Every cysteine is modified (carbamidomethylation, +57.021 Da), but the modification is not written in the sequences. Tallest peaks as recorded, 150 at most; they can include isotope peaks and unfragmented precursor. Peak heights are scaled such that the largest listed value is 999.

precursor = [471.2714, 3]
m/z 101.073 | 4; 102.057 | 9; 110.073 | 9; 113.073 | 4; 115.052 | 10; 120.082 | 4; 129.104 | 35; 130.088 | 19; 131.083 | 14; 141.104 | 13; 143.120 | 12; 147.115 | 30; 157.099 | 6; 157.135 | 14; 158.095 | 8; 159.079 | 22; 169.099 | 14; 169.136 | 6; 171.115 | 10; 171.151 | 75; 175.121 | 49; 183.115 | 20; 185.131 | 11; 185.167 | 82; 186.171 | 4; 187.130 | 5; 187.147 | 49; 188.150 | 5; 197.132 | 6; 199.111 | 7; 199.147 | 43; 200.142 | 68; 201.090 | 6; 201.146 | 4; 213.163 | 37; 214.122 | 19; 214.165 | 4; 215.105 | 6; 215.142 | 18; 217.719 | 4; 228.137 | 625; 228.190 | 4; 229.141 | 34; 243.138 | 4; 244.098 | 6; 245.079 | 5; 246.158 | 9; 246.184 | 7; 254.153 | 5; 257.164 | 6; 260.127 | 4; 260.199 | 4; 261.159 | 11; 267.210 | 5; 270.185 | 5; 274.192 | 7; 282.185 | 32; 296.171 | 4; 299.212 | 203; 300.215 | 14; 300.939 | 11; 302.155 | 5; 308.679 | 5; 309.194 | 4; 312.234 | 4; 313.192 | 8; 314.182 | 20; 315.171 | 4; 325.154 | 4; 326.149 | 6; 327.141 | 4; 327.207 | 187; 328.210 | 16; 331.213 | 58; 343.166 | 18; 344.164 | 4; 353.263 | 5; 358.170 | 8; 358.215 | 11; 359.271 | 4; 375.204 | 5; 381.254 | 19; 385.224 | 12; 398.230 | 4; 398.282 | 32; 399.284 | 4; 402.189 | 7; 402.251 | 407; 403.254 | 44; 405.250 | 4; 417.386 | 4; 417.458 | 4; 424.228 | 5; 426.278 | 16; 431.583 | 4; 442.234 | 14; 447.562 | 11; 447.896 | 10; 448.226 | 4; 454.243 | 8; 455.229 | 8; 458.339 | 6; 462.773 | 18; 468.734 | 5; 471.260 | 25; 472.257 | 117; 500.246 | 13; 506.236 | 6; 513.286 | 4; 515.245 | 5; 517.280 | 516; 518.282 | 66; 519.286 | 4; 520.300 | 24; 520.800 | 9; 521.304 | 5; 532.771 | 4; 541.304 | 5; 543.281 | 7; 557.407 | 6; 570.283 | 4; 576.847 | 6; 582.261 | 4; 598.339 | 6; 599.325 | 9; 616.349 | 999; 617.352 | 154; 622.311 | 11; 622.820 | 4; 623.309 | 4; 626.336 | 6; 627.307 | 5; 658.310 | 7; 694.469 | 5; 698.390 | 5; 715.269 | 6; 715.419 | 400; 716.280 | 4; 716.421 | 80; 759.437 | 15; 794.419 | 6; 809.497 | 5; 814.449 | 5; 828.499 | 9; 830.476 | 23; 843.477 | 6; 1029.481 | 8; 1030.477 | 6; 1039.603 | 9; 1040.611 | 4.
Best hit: TGTITEDHVVLVK
ID confidence: 90%
Modifications: none | Formula: C62H106N16O21 | Calculated mass: 1410.7718 Da | Precursor error: +14.5 ppm | Bonds covered: 10 of 12 | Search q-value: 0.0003 | Protein's organism: Carnobacterium divergens | Order not fixed by the main ion series: T1-G2, T5-E6
Fragment assignments: Imm-H at 110.073, y1-NH3 at 130.088, a2 at 131.083, y1 at 147.115, b2 at 159.079, y2 at 246.184, b3 at 260.127, y3 at 359.271, y7 2+ at 405.250, y4 at 458.339, b9-H2O 2+ at 468.734, y9 2+ at 520.300, y9 2+ M+1 at 520.800, y9 2+ M+2 at 521.304, y5 at 557.407, y6 at 694.469, y7 at 809.497

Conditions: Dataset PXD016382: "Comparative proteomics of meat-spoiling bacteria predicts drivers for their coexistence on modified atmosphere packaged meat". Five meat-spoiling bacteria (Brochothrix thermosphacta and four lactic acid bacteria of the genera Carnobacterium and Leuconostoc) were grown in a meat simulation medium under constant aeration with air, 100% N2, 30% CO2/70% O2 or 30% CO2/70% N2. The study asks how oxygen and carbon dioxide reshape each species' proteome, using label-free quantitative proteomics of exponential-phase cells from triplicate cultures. Conditions of this sample: material: bacterial cells; medium: meat simulation medium; time: exponential growth phase. Digestion protease: trypsin. Which instrument and fragmentation? Q Exactive HF-X and HCD.